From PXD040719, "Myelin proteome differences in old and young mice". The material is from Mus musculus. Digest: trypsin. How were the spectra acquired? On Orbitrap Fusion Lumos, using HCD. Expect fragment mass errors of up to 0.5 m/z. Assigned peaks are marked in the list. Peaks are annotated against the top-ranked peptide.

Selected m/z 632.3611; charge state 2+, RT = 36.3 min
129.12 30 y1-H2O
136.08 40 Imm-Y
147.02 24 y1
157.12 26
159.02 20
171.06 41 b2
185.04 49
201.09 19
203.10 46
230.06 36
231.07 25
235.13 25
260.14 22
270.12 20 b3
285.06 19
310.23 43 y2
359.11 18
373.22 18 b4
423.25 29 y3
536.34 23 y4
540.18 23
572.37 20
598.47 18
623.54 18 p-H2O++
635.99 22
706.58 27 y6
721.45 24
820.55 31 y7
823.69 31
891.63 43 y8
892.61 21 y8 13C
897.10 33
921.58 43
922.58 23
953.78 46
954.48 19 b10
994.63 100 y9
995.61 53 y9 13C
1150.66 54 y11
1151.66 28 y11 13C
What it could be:
1. LGVCANGLLIYK (confident, 99%)
Mods: none
Elemental formula: C58H98N14O15S
Mass error: +1.6 ppm
Matched intensity: 53%
Protein match: Band 4.1-like protein 2 (Epb41l2, O70318)
Organism: Mus musculus
Stretches of unproven order: G7-L8